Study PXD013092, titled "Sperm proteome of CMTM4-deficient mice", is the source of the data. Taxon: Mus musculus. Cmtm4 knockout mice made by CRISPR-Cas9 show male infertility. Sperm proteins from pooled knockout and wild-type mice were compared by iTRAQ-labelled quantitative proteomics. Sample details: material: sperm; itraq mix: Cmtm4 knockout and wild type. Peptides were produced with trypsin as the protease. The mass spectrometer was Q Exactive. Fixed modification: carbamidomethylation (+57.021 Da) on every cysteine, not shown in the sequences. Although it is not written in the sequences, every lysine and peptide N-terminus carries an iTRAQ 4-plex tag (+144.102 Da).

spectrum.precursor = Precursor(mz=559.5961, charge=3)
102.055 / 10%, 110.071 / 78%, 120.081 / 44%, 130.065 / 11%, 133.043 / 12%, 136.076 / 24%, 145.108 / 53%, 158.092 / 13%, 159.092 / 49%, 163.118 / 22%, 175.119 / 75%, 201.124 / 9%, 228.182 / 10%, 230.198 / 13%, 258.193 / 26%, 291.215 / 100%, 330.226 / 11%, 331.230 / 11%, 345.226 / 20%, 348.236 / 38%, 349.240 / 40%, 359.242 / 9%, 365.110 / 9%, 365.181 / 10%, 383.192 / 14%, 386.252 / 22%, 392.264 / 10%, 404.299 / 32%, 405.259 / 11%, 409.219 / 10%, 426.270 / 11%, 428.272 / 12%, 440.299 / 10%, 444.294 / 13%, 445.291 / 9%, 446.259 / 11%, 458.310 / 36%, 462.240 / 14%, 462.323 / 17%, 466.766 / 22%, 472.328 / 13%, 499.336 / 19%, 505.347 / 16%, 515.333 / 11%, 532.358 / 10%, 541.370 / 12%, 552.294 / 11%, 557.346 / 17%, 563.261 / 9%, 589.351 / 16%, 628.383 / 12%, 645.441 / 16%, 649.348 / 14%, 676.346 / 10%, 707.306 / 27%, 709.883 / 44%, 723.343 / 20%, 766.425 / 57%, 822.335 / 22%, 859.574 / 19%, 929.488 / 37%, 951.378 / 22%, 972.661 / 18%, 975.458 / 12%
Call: ISIMHEDWCWR
How sure: 99%
Mods: only the fixed ones
Formula: C72[13C]3H109N20[15N]O19S2
Mass error: -3.4 ppm
Intensity explained: 34%
Protein match: BOS complex subunit NOMO1 (Nomo1, Q6GQT9)
Position in protein: 549-559
Protein's organism: Mus musculus
Residues whose order the peaks leave open: W8-W10
Fragment assignments: {"H immonium": 110.07, "y1": 175.12, "tag ion": 145.11, "W immonium": 159.09, "b3": 458.31, "y4": 707.31, "b1": 258.19, "y5": 822.34, "y6": 951.38, "b2": 345.23, "b4": 589.35, "y1-NH3": 158.09, "a1": 230.20, "C(cam) immonium": 133.04, "b3-H2O": 440.30, "E immonium": 102.06}